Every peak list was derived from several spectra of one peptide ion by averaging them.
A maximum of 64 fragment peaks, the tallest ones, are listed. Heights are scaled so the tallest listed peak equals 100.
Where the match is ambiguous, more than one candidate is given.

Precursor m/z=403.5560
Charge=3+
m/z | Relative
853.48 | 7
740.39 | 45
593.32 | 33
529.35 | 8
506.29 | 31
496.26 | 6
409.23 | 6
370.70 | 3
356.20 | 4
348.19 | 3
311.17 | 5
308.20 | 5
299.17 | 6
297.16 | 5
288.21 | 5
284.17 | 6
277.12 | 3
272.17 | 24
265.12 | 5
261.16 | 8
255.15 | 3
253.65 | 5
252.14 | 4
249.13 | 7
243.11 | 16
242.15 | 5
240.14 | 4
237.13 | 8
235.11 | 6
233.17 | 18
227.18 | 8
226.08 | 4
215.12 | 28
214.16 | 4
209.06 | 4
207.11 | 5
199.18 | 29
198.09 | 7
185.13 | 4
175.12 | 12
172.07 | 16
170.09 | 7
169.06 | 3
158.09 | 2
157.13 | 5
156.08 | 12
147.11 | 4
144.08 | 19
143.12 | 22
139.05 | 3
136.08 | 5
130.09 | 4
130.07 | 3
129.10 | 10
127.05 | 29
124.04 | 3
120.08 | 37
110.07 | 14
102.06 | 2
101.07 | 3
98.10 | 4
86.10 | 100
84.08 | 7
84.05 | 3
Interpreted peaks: 175.12 y1 +R, 272.17 y2 +P, 409.23 y3 +H, 506.29 y4 +P, 253.65 y4^2, 593.32 y5 +S, 297.16 y5^2, 740.39 y6 +F, 370.70 y6^2, 853.48 y7 +I, 172.07 b1 +(+57.02)-N, 243.11 b2 +A, 356.20 b3 +I, 158.09 y1-NH3, 255.15 y2-NH3, 226.08 b2-NH3, 144.08 a1, 215.12 a2, 157.13 internal-AI-CO, 185.13 internal-AI, 199.18 internal-II-CO, 207.11 internal-FS-CO, 227.18 internal-II, 233.17 internal-IF-CO, 235.11 internal-FS, 261.16 internal-IF, 348.19 internal-IFS, 86.10 imm. L/I, 110.07 imm. H, 120.08 imm. F
Suggested sequence: (+57.02)-NAIIFSPHPR
Probability: 0.99
Modified residues: carbamidomethylation on the N-terminus | Elemental formula: C55H85N17O14 | Theoretical neutral mass: 1207.6462 Da | Explained intensity: 70% | Cleavages seen: 9 of 9 | Protein match: Bifunctional aldehyde-alcohol dehydrogenase AdhE (adhE, P0A9Q7) | Protein positions: 132-141 | Species: Escherichia coli | Stretches of unproven order: none

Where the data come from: Sample source (organism): Escherichia coli. Peptides were fragmented with HCD.